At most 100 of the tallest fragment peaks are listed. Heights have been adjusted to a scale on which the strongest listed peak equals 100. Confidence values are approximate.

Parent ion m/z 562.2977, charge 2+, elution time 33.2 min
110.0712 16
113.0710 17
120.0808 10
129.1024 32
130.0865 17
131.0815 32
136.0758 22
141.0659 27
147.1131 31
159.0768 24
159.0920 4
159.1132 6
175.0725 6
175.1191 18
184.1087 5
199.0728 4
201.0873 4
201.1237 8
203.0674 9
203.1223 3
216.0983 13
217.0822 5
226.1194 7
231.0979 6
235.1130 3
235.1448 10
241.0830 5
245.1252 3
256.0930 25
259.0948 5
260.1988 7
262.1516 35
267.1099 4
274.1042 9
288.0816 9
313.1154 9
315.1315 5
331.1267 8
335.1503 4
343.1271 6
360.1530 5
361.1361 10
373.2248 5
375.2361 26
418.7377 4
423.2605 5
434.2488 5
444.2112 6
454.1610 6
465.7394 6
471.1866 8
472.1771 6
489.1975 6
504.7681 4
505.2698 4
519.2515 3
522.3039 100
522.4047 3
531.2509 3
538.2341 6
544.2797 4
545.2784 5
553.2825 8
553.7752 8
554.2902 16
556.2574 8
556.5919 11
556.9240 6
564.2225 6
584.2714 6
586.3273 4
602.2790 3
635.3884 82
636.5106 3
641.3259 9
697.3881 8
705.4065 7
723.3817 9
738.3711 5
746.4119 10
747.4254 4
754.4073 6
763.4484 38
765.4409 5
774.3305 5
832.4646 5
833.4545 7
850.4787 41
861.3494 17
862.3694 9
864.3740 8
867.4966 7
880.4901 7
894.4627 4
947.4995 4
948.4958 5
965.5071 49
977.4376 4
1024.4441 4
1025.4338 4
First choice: GTDSQIFISR
Confidence: 0.90
Other candidates: n/a
Precursor error: +12.4 ppm | Explained intensity: 58% | Cleavages seen: 8 of 9 | Protein match: Rab GDP dissociation inhibitor beta (Gdi2, Q61598) | Protein positions: 393-402 | Species: Mus musculus | Order not fixed by the main ion series: G1-T2
Explained peaks:
175.12: y1
262.15: y2
375.24: y3
522.30: y4
635.39: y5
763.45: y6
850.48: y7
965.51: y8
159.08: b2
274.10: b3
361.14: b4
489.20: b5
602.28: b6
245.13: y2-NH3
373.22: y6-H2O 2+
832.46: y7-H2O
833.45: y7-NH3
947.50: y8-H2O
141.07: b2-H2O
256.09: b3-H2O
343.13: b4-H2O
471.19: b5-H2O
584.27: b6-H2O
131.08: a2
553.28: precursor-H2O 2+
553.78: precursor-NH3 2+
175.07: int DS-CO
199.07: int TD-H2O
201.12: int IS
203.07: int DS
216.10: int SQ
217.08: int TD
313.12: int DSQ-H2O
331.13: int DSQ
444.21: int DSQI
120.08: F immonium

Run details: The sample was obtained from Mus musculus. Sample details: material: primary myoblasts; genotype: floxed control (Tnf flox); time: 2 days differentiation; extract: cytoplasmic protein fraction. The peptides come from proteins digested with trypsin. Mass spectrometer Orbitrap Exploris 480, fragmentation HCD.